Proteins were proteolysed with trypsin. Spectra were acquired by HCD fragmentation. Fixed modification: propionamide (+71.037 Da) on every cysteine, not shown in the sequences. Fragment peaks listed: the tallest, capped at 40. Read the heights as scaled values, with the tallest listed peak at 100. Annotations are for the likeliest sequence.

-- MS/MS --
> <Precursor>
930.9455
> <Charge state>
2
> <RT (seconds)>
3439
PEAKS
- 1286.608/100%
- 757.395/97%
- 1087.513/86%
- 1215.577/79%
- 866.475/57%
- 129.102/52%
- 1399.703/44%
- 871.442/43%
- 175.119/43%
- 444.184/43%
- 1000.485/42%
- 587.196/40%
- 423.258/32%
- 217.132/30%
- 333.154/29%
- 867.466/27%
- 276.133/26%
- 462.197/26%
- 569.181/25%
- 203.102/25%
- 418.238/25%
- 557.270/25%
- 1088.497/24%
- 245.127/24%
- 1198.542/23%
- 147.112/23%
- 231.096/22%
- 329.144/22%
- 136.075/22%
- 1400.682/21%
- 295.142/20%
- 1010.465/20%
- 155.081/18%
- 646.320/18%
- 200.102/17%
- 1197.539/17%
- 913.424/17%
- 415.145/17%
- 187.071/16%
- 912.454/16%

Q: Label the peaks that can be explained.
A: 175.12 [y1]; 418.24 [y4]; 757.40 [y7]; 871.44 [y8]; 1000.49 [y9]; 1087.51 [y10]; 1215.58 [y11]; 1286.61 [y12]; 1399.70 [y13]; 187.07 [b2]; 462.20 [b4]; 646.32 [b6]; 1198.54 [y11-NH3]; 444.18 [b4-H2O]; 557.27 [b5-H2O]; 200.10 [int(AQ)]; 276.13 [int(FQ)]; 333.15 [int(GFQ)]

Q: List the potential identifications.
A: EGFQLAQSENPQNGSVR - 99%